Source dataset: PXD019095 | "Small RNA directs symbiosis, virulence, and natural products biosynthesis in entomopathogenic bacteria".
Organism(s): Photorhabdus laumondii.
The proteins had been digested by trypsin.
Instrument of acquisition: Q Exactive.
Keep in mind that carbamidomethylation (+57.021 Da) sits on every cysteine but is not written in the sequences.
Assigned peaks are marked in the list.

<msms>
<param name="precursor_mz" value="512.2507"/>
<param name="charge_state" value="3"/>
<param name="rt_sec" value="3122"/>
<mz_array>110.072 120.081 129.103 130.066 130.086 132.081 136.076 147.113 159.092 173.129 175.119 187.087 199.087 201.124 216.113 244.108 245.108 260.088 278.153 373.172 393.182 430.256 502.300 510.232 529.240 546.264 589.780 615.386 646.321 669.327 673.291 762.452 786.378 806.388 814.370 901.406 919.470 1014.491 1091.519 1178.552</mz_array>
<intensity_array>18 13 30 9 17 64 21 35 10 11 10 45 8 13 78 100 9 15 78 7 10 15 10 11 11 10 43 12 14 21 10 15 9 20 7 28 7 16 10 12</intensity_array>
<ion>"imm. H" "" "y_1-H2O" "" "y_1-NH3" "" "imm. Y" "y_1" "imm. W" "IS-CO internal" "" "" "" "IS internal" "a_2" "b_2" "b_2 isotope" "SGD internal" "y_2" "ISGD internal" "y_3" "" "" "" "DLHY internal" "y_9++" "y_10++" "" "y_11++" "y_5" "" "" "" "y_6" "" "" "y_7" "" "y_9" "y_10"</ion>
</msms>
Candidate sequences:
  GWISGDLHYLDMK, 0.99
Bonds covered: 9 of 12 | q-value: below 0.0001 | Protein: Autotransporter domain-containing protein (GPY51_04790, A0A6L9JJC8) | Location: 458-470 | Neutral mass: 1533.730 Da | Order not fixed by the main ion series: G1-W2, G5-D6, Y9-L10